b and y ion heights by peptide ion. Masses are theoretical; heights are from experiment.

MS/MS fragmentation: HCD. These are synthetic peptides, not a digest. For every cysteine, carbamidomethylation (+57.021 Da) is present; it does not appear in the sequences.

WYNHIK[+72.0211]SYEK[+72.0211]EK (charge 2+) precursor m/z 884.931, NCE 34
#1 (147.113,362) y1
#2 (276.155,235) y2
#3 (350.150,152) b2
#4 (428.208,37) y6 2+
#5 (464.193,121) b3
#6 (476.271,511) y3
#7 (528.266,98) y7 2+
#8 (601.252,291) b4
#9 (605.314,202) y4
#10 (653.338,268) y9 2+
#11 (710.359,224) y10 2+
#12 (714.336,291) b5
#13 (768.377,191) y5
#14 (791.891,74) y11 2+
#15 (855.409,548) y6
#16 (914.452,264) b6
#17 (1001.484,81) b7
#18 (1055.526,1000) y7
#19 (1164.547,49) b8
#20 (1168.610,546) y8
#21 (1293.590,269) b9
#22 (1305.668,232) y9
#23 (1419.711,190) y10
#24 (1493.706,70) b10
#25 (1582.775,33) y11

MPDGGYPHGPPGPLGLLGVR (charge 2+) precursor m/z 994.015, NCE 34
#1 (175.119,376) y1
#2 (331.209,43) y3
#3 (444.293,62) y4
#4 (458.170,50) b5
#5 (538.335,192) y11 2+
#6 (614.398,53) y6
#7 (621.234,124) b6
#8 (635.375,130) y13 2+
#9 (683.901,130) y14 2+
#10 (822.454,145) y17 2+
#11 (855.345,97) b8
#12 (881.557,68) y9
#13 (912.367,139) b9
#14 (928.494,79) y19 2+
#15 (978.609,223) y10
#16 (1075.662,828) y11
#17 (1132.684,1000) y12
#18 (1269.743,154) y13
#19 (1366.795,582) y14
#20 (1758.929,67) y18

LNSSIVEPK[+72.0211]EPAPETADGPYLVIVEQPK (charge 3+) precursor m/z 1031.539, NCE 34
#1 (147.113,232) y1
#2 (228.134,352) b2
#3 (244.166,854) y2
#4 (315.166,201) b3
#5 (372.224,157) y3
#6 (402.198,222) b4
#7 (501.267,444) y4
#8 (515.282,106) b5
#9 (600.335,631) y5
#10 (713.419,736) y6
#11 (743.393,152) b7
#12 (812.488,596) y7
#13 (878.462,380) y16 2+
#14 (925.572,245) y8
#15 (962.507,155) y18 2+
#16 (1175.612,130) y21 2+
#17 (1185.688,326) y10
#18 (1242.709,1000) y11
#19 (1337.695,153) b12
#20 (1357.736,605) y12
#21 (1428.773,216) y13
#22 (1529.821,229) y14
#23 (1755.916,437) y16
#24 (1924.006,185) y18

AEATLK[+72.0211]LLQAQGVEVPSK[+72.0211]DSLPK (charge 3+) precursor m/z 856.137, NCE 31
#1 (147.113,46) y1
#2 (201.087,151) b2
#3 (244.166,355) y2
#4 (272.124,79) b3
#5 (357.250,34) y3
#6 (373.172,87) b4
#7 (400.232,57) b7 2+
#8 (444.282,119) y4
#9 (456.774,65) b8 2+
#10 (472.258,499) y8 2+
#11 (520.803,46) b9 2+
#12 (556.322,15) b10 2+
#13 (559.309,82) y5
#14 (648.862,9) b12 2+
#15 (686.372,181) b6
#16 (698.396,7) b13 2+
#17 (759.425,57) y6
#18 (799.456,299) b7
#19 (846.457,115) y7
#20 (912.540,118) b8
#21 (943.509,1000) y8
#22 (1040.599,89) b9
#23 (1042.578,121) y9
#24 (1097.620,40) y19 2+
#25 (1111.636,64) b10
#26 (1171.620,254) y10
#27 (1239.694,47) b11
#28 (1270.689,72) y11
#29 (1296.716,98) b12
#30 (1327.710,93) y12
#31 (1455.769,5) y13
#32 (1623.895,5) b15

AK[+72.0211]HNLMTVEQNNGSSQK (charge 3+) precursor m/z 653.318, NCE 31
#1 (147.113,248) y1
#2 (262.135,39) b4 2+
#3 (272.160,79) b2
#4 (275.171,60) y2
#5 (318.677,76) b5 2+
#6 (362.203,236) y3
#7 (384.197,74) b6 2+
#8 (409.219,57) b3
#9 (431.704,45) y8 2+
#10 (434.721,303) b7 2+
#11 (449.235,155) y4
#12 (484.255,112) b8 2+
#13 (496.226,78) y9 2+
#14 (506.257,449) y5
#15 (523.262,242) b4
#16 (545.760,15) y10 2+
#17 (548.776,41) b9 2+
#18 (596.284,44) y11 2+
#19 (620.300,424) y6
#20 (636.346,1000) b5
#21 (669.827,16) b11 2+
#22 (734.343,545) y7
#23 (755.359,11) b13 2+
#24 (767.387,298) b6
#25 (775.367,29) y14 2+
#26 (843.897,18) y15 2+
#27 (862.401,300) y8
#28 (868.435,325) b7
#29 (967.503,144) b8
#30 (991.444,514) y9
#31 (1090.512,23) y10
#32 (1096.546,48) b9
#33 (1191.560,11) y11
#34 (1322.600,5) y12
#35 (1338.647,21) b11

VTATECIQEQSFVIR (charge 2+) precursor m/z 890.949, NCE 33
#1 (175.119,1000) y1
#2 (201.123,218) b2
#3 (288.203,97) y2
#4 (373.208,38) b4
#5 (387.271,88) y3
#6 (534.340,61) y4
#7 (621.372,111) y5
#8 (749.430,175) y6
#9 (755.372,80) y12 2+
#10 (878.473,223) y7
#11 (1006.532,446) y8
#12 (1119.616,146) y9
#13 (1279.646,141) y10
#14 (1408.689,91) y11

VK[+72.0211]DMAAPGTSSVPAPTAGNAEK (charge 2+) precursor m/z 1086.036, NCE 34
#1 (147.113,73) y1
#2 (300.192,170) b2
#3 (415.219,506) b3
#4 (518.257,115) y5
#5 (787.394,685) y8
#6 (955.484,1000) y10
#7 (1054.553,100) y11
#8 (1141.585,163) y12
#9 (1483.739,833) y16

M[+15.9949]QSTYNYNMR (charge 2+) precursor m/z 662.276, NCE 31
#1 (175.119,378) y1
#2 (276.101,382) b2
#3 (306.159,147) y2
#4 (363.133,253) b3
#5 (420.202,209) y3
#6 (583.266,249) y4
#7 (697.309,458) y5
#8 (860.372,505) y6
#9 (961.420,437) y7
#10 (1048.452,1000) y8
#11 (1176.510,73) y9

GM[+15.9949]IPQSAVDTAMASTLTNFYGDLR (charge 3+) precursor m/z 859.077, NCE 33
#1 (175.119,497) y1
#2 (205.064,963) b2
#3 (288.203,1000) y2
#4 (312.161,113) y5 2+
#5 (318.148,282) b3
#6 (403.230,132) y3
#7 (460.251,174) y4
#8 (623.315,344) y5
#9 (770.383,328) y6
#10 (800.397,80) b8
#11 (884.426,428) y7
#12 (985.474,931) y8
#13 (1087.509,279) b11
#14 (1098.558,257) y9
#15 (1199.605,274) y10
#16 (1286.638,256) y11
#17 (1357.675,241) y12

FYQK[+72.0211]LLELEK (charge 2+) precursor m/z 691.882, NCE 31
#1 (147.113,1000) y1
#2 (276.155,328) y2
#3 (311.139,709) b2
#4 (389.239,812) y3
#5 (439.198,749) b3
#6 (472.787,56) y7 2+
#7 (518.282,554) y4
#8 (536.816,317) y8 2+
#9 (554.308,124) b8 2+
#10 (618.348,43) y9 2+
#11 (631.366,346) y5
#12 (639.314,560) b4
#13 (744.450,862) y6
#14 (752.398,378) b5
#15 (944.566,542) y7
#16 (1072.625,709) y8
#17 (1235.688,109) y9

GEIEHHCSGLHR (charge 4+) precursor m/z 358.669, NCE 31
#1 (156.593,237) y2 2+
#2 (175.119,709) y1
#3 (187.071,755) b2
#4 (213.135,66) y3 2+
#5 (241.645,15) y4 2+
#6 (285.161,185) y5 2+
#7 (289.473,105) y7 3+
#8 (300.155,69) b3
#9 (312.178,714) y2
#10 (335.159,707) y8 3+
#11 (365.177,325) y6 2+
#12 (378.174,367) y9 3+
#13 (415.868,1000) y10 3+
#14 (425.262,229) y3
#15 (432.177,30) b7 2+
#16 (433.706,712) y7 2+
#17 (482.283,459) y4
#18 (502.236,775) y8 2+
#19 (504.204,63) b9 2+
#20 (566.257,13) b5
#21 (566.757,364) y9 2+
#22 (569.315,353) y5
#23 (623.299,8) y10 2+
#24 (729.346,459) y6
#25 (863.346,13) b7
#26 (866.405,285) y7

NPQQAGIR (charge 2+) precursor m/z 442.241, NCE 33
#1 (175.119,255) y1
#2 (212.103,564) b2
#3 (288.203,12) y2
#4 (340.162,193) b3
#5 (544.320,1000) y5
#6 (672.379,760) y6
#7 (709.363,37) b7